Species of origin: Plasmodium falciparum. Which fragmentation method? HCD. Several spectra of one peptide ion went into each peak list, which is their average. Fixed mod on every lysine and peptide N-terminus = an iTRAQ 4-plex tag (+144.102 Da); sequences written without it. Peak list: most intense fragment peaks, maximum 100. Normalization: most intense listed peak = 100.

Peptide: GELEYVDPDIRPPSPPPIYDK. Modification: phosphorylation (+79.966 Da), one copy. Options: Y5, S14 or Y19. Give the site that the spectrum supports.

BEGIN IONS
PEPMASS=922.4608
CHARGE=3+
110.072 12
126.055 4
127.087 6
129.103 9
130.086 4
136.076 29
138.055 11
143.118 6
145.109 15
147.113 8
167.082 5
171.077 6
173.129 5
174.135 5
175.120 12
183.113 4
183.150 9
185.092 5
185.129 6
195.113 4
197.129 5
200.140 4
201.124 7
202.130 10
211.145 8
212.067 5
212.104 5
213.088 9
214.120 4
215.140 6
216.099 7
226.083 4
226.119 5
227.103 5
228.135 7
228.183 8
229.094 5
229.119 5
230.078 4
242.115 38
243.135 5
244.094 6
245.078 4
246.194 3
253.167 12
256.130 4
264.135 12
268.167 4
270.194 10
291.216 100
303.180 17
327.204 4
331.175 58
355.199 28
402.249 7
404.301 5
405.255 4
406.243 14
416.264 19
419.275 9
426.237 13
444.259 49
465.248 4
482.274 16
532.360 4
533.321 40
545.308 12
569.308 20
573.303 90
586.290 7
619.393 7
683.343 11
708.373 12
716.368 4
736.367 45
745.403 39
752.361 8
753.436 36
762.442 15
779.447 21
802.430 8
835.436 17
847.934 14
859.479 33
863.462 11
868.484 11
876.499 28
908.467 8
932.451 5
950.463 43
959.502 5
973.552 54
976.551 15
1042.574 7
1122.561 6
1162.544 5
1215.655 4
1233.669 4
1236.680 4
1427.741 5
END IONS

The signal assigned to y5+ at 779.447, y6+ at 876.499 and y7+ at 973.552 is compatible with S14 and not with Y19. b5+ at 736.367, b6+ at 835.436 and b7+ at 950.463 will fit S14 but will not fit Y5. The location is S14: GELEYVDPDIRPPS(ph)PPPIYDK.

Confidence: confident
Fragment assignments: 291.216 [y1+]; 573.303 [b4+]; 331.175 [b2+]; 973.552 [y7+]; 444.259 [b3+]; 736.367 [b5+]; 950.463 [b7+]; 753.436 [y12-H3PO4++]; 859.479 [y6-NH3+]; 136.076 [imm. Y]; 876.499 [y6+]; 779.447 [y5+]; 569.308 [y3+]; 416.264 [a3+]; 303.180 [a2+]; 835.436 [b6+]; 482.274 [internal-PDIR]; 145.109 [whole tag]; 406.243 [y2+]; 847.934 [b14-H3PO4++]; 708.373 [a5+]; 545.308 [a4+]; 683.343 [internal-PPPIYD]; 270.194 [internal-IR]; 202.130 [b1+]; 213.088 [internal-DP]; 183.150 [internal-PI-CO]; 802.430 [y12++]; 908.467 [y14++]; 211.145 [internal-PI]; 586.290 [internal-PPIYD]; 201.124 [internal-DI-CO]; 1042.574 [y8-H3PO4+]; 215.140 [internal-EL-CO]; 1162.544 [b9+]; 229.119 [internal-DI]; 185.092 [internal-DP-CO]; 174.135 [a1+]; 932.451 [b7-H2O+]; 243.135 [internal-EL]; 195.113 [y2-NH3++]; 716.368 [b11++]; 1236.680 [y10-H3PO4+]; 405.255 [internal-PPPI]